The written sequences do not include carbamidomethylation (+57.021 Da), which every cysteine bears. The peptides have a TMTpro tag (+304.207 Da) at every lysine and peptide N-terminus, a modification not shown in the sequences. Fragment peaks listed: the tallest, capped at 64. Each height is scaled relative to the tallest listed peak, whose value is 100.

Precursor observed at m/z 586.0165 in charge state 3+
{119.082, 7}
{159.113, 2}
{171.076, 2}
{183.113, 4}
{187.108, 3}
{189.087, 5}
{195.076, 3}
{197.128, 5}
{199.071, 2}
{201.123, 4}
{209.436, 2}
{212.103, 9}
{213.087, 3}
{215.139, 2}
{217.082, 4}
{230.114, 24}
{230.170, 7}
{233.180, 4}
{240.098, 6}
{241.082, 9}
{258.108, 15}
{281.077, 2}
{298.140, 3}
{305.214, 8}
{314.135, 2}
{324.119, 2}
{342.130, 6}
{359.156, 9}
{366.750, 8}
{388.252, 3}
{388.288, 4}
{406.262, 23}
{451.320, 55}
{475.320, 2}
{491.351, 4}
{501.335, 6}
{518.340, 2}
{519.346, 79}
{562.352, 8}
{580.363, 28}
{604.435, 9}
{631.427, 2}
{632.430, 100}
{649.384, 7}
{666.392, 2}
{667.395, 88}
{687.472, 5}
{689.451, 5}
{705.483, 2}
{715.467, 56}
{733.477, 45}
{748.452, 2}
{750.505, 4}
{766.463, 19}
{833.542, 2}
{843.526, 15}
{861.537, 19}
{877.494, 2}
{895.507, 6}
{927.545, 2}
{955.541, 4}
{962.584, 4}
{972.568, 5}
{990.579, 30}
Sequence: TLLTQEVSEK - 99%
Formula: C65[13C]14H136N14[15N]4O25; Theoretical neutral mass: 1755.0275 Da; Error: +0.1 ppm; Matched intensity: 87%; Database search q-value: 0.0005; Protein: Alpha-2-macroglobulin (LOC103057914, A0A9F5J5F3); Position in protein: 61-70; Organism: Python bivittatus; Neutral mass: 1755.028 Da; Stretches of unproven order: none
Peak identities: 159.113 (internal-VS-CO) | 187.108 (internal-VS) | 189.087 (internal-SE-CO) | 197.128 (internal-LT-H2O) | 199.071 (internal-SE-H2O) | 212.103 (internal-TQ-H2O) | 215.139 (internal-LT) | 217.082 (internal-SE) | 230.114 (internal-TQ) | 240.098 (internal-QE-H2O) | 258.108 (internal-QE) | 305.214 (intact tag) | 359.156 (internal-TQE) | 406.262 (b(1)) | 451.320 (y(1)) | 491.351 (a(2)) | 501.335 (b(2)-H2O) | 519.346 (b(2)) | 562.352 (y(2)-H2O) | 580.363 (y(2)) | 604.435 (a(3)) | 632.430 (b(3)) | 649.384 (y(3)-H2O) | 667.395 (y(3)) | 705.483 (a(4)) | 715.467 (b(4)-H2O) | 733.477 (b(4)) | 748.452 (y(4)-H2O) | 766.463 (y(4)) | 833.542 (a(5)) | 843.526 (b(5)-H2O) | 861.537 (b(5)) | 877.494 (y(5)-H2O) | 895.507 (y(5)) | 962.584 (a(6)) | 972.568 (b(6)-H2O) | 990.579 (b(6))

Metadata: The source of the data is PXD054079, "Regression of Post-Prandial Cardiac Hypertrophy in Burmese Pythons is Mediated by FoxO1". The biological material was derived from Python bivittatus. Recorded for this sample: material: heart ventricle tissue; mixed: pooled feeding timepoints (TMT multiplex). The sample was digested using trypsin. Spectra from Q Exactive HF-X. The software merged each recognised isotope cluster into one peak at charge 1.